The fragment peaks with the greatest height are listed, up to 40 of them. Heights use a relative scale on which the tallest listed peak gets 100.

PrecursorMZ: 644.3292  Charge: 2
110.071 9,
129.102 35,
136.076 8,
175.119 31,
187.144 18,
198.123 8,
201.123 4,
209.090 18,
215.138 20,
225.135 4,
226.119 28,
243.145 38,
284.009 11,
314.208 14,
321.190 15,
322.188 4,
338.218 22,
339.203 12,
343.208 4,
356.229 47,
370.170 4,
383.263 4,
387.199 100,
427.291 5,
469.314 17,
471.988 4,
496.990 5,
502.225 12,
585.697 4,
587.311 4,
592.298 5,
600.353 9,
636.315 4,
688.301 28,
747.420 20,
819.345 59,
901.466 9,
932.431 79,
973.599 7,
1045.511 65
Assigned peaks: 175.119 = y1 +R, 387.199 = y3 +PD, 502.225 = y4 +D, 688.301 = y5 +W, 819.345 = y6 +M, 932.431 = y7 +I, 1045.511 = y8 +L, 587.311 = y9^2+ +K, 243.145 = b2 +NK, 356.229 = b3 +L, 469.314 = b4 +I, 600.353 = b5 +M, 901.466 = b7 +WD, 370.170 = y3-NH3, 225.135 = b2-H2O, 226.119 = b2-NH3, 338.218 = b3-H2O, 339.203 = b3-NH3
Best match: NKLIMWDPDR
Assignment confidence: confident, 99%
Modified residues: none
Elemental formula: C57H90N16O16S
Monoisotopic mass: 1286.6441 Da
Error: -0.2 ppm
Intensity explained: 72%
Protein's organism: Homo sapiens
Neutral mass: 1286.644 Da
Order not fixed by the main ion series: P8-D9

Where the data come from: The biological source of the sample is Homo sapiens. Protein digestion was performed with trypsin. Which fragmentation method? HCD.